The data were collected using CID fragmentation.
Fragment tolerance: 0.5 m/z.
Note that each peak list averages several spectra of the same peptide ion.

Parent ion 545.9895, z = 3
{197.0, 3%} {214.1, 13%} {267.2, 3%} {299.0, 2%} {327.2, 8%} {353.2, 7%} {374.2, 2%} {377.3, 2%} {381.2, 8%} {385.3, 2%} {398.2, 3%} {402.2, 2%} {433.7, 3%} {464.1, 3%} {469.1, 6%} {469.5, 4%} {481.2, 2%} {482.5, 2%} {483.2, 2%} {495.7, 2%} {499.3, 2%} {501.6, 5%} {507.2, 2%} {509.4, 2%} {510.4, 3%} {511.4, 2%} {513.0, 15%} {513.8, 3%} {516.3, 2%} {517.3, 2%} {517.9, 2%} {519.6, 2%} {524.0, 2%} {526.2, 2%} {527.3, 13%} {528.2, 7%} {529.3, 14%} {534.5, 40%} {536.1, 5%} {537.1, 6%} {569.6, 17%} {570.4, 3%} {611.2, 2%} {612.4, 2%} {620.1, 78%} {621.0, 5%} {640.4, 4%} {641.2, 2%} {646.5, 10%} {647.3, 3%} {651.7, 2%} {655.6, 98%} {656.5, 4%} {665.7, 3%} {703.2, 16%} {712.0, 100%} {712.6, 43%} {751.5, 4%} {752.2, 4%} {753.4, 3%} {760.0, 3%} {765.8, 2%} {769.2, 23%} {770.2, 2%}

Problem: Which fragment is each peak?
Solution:
b(2) 214.1
b(3) 327.2
b(4) 398.2
y(3) 402.2
b(5) 499.3
y(9) 2+ 513.0
y(10) 2+ 569.6
b(6) 612.4
y(11) 2+ 620.1
y(5) 640.4
y(12)-H2O 2+ 646.5
y(12) 2+ 655.6
y(13)-H2O 2+ 703.2
y(13) 2+ 712.0
y(14) 2+ 769.2

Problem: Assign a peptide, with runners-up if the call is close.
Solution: VNLATLSAIITHLNR
Assignment confidence: near certain

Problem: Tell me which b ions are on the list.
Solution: b2, b3, b4, b5 and b6.

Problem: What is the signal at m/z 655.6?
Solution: m/z 655.6 is identified as y(12) 2+, representing the last 12 residues (ATLSAIITHLNR), charge 2+.